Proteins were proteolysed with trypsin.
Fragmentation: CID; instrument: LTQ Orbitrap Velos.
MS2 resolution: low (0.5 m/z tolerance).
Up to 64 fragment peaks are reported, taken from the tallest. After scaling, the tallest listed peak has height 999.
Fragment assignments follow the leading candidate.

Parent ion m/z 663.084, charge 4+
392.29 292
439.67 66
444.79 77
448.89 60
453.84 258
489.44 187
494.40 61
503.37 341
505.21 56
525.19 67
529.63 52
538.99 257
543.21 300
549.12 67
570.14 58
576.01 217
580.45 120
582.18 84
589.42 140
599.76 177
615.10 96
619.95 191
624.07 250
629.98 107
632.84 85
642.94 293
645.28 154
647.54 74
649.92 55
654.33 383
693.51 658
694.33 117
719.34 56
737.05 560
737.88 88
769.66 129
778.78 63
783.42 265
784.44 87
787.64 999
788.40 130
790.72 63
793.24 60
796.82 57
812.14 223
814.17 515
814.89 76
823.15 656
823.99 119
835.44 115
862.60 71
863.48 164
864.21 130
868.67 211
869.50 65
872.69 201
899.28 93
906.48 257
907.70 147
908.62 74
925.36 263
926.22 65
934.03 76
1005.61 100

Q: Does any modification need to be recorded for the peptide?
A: Yes, as follows: oxidation on M2 and oxidation on M23.

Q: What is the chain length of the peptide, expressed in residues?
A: The peptide is 24 residues long.

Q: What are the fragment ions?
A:
- 783.42: y7
- 392.29: y7++
- 448.89: y8++
- 619.95: y11++
- 693.51: y12++
- 737.05: y13++
- 787.64: y14++
- 823.15: y15++
- 872.69: y16++
- 582.18: y16+++
- 835.44: b7
- 906.48: b8
- 453.84: b8++
- 1005.61: b9
- 503.37: b9++
- 538.99: b10++
- 589.42: b11++
- 632.84: b12++
- 934.03: b17++
- 784.44: y7 isotope

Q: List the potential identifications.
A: DM[Oxidation]SKPFIAVATSFNDIIPGHIGM[Oxidation]R (prob. 98%)

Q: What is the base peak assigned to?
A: The peak at m/z 787.64 is assigned to y14++, which represents the last 14 residues (TSFNDIIPGHIGMR), charge 2+.

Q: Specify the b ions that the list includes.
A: b7, b8, b9, b10, b11, b12 and b17.